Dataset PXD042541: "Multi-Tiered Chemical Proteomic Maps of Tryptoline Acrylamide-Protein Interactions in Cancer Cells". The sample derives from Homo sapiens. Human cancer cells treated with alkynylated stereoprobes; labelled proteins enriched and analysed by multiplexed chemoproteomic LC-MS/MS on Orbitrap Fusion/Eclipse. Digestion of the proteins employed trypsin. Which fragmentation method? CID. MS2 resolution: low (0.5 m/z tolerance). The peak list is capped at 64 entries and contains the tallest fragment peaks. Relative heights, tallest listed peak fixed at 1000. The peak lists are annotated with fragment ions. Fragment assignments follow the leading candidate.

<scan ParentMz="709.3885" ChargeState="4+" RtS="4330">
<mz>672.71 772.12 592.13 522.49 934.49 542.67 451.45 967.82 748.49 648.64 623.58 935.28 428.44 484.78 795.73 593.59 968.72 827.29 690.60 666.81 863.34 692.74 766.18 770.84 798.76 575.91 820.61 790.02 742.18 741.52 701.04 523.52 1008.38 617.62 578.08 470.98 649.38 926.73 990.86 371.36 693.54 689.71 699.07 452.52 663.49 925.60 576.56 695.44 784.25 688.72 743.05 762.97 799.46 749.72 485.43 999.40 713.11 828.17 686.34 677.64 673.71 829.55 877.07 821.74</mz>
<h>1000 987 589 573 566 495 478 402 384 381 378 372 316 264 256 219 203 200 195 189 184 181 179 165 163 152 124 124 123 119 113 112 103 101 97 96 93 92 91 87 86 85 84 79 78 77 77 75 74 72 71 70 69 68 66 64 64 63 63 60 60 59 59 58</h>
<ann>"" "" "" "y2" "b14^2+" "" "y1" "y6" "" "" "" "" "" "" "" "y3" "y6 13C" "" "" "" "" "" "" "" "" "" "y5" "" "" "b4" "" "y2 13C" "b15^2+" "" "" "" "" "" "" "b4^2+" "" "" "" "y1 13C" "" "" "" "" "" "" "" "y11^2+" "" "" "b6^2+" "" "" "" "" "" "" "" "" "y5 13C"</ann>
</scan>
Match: (+304.21)-LGEHN(+0.98)IEVLEGNEQFINAAK(+304.21) [0.45]; or (+304.21)-LGEHNIEVLEGNEQFINAAK(+304.21) as its M+1 isotope [0.25]; or (+304.21)-LGEHNIEVLEGN(+0.98)EQFINAAK(+304.21) [0.10]
Neutral mass: 2833.525 Da